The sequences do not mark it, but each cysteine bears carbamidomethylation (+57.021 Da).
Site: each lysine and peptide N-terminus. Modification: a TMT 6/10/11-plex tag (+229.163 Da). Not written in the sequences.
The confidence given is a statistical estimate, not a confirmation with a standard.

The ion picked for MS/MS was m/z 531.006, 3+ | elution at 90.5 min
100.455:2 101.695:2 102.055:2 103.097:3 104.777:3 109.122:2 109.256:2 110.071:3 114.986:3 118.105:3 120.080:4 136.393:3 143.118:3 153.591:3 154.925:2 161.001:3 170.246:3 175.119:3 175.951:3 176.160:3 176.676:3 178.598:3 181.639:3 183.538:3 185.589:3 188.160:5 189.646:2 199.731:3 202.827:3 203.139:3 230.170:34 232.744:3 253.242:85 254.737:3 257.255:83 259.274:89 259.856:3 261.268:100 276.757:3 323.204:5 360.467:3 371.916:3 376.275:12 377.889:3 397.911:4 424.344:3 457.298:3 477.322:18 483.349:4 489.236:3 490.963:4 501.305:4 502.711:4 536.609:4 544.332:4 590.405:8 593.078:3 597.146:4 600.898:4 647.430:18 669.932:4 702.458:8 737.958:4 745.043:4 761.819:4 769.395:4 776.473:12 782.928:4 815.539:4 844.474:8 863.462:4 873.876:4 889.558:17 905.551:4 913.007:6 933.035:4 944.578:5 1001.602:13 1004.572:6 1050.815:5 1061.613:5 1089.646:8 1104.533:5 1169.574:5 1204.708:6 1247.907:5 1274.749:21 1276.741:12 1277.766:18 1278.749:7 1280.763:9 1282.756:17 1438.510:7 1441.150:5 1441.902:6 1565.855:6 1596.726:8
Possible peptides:
  KDLEGITK 90%
Molecular formula: C63[13C]12H130N13[15N]3O20
Backbone bonds with an ion: 7 of 7
Neutral mass: 1589.996 Da
Residues the ladder does not order: none
Labelled peaks:
102.055: E immonium
230.170: whole tag
376.275: y1
477.322: y2
501.305: b5++
590.405: y3
647.430: y4
702.458: b2
776.473: y5
815.539: b3
889.558: y6
944.578: b4
1001.602: b5
1004.572: y7

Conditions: Sampled organism(s): Mytilus galloprovincialis. Experimental condition: run type: fraction series; material: gills; mixed conditions: control, solvent control (acetone) and TDCPP 10 µg/L at 7 and 28 days; extract: high pH reversed-phase peptide fraction; fraction: fraction 5. Cleaved with trypsin. Run on LTQ Orbitrap Elite.